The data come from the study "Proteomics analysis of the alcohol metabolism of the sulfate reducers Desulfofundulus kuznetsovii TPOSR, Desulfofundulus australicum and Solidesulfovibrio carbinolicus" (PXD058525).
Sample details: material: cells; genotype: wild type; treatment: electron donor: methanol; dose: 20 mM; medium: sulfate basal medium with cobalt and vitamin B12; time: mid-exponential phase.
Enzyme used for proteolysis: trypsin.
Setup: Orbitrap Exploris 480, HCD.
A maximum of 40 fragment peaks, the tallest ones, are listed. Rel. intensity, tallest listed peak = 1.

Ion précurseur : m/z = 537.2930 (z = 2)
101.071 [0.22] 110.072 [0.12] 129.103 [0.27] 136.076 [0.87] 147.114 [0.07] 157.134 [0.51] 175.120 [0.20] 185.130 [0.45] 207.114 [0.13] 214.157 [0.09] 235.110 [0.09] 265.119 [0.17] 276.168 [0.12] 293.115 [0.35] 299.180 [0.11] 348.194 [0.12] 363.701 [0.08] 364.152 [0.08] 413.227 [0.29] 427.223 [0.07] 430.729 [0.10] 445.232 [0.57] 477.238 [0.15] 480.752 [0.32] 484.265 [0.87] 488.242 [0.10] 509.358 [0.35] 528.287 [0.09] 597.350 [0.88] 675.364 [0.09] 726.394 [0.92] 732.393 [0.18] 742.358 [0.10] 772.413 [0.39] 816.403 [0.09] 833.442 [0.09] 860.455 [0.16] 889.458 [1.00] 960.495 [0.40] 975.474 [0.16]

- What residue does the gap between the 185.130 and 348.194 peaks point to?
  The interval measures 163.064 and matches tyrosine (Y), residue mass 163.063.

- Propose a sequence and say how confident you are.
  LAYEIAHTR
How sure: firm
Runners-up: none

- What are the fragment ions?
  110.072 is imm(H), 136.076 is imm(Y), 157.134 is a2, 175.120 is y1, 185.130 is b2, 207.114 is AY-28 internal, 235.110 is AY internal, 265.119 is YE-28 internal, 276.168 is y2, 293.115 is YE internal, 299.180 is y5^2, 348.194 is b3, 363.701 is y6^2, 364.152 is AYE internal, 413.227 is y3, 445.232 is y7^2, 477.238 is b4, 480.752 is y8^2, 484.265 is y4, 528.287 is precursor-18^2, 597.350 is y5, 726.394 is y6, 889.458 is y7, 960.495 is y8

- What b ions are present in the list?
  b2, b3 and b4.

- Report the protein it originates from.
  Small ribosomal subunit protein bS6 (rpsF, A0A1M6D3X8, Desulfofundulus thermosubterraneus), residues 48 to 56.

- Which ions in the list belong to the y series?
  y1, y2, y3, y4, y5, y6, y7 and y8.

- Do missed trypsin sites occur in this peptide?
  No.